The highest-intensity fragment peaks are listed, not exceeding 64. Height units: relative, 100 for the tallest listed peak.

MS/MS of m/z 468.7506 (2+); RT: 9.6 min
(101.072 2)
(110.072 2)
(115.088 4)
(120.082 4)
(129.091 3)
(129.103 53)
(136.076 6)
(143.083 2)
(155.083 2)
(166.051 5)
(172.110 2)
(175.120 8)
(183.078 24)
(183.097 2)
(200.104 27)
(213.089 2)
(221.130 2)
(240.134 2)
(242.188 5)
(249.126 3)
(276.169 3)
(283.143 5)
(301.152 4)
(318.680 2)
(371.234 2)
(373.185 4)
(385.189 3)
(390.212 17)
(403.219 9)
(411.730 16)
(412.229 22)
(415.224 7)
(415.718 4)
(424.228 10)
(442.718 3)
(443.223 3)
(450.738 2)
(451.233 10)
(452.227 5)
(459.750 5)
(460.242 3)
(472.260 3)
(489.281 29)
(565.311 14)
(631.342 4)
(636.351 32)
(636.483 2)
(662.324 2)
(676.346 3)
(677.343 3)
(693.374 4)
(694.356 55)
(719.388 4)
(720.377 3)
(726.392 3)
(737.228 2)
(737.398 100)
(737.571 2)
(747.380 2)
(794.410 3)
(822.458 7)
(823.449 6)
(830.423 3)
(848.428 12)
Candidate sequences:
#1 AQTFVNTR [almost certain, 99%]
PTMs: none
Monoisotopic mass: 935.4825 Da
Matched intensity: 51%
Cleavages seen: 6 of 7
Protein match: UPF0182 protein DEACI_2539 (DEACI_2539, A0A8S0W8K1)
Protein positions: 420-427
Species: Acididesulfobacillus acetoxydans
Fragment matches:
101.07  imm Q
120.08  imm F
172.11  a2+
175.12  y1+
183.08  b2-NH3+
200.10  b2+
221.13  int(TF-CO)
249.13  int(TF)
276.17  y2+
283.14  b3-H2O+
301.15  b3+
318.68  y5++
373.19  y3-NH3+
390.21  y3+
424.23  y7-H2O++
459.75  parent-H2O++
460.24  parent-NH3++
489.28  y4+
636.35  y5+
719.39  y6-H2O+
720.38  y6-NH3+
737.40  y6+
848.43  y7-NH3+

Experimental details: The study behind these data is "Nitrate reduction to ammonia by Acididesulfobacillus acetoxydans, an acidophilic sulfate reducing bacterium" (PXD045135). This sample is of Acididesulfobacillus acetoxydans origin. Sample conditions: strain: DSM 29876; material: cells; medium: anoxic basal medium with glycerol and yeast extract; time: mid-exponential phase; treatment: nitrate as electron acceptor (20 mM nitrate). Protein cleavage by trypsin. Run on Orbitrap Exploris 480, fragmented with HCD.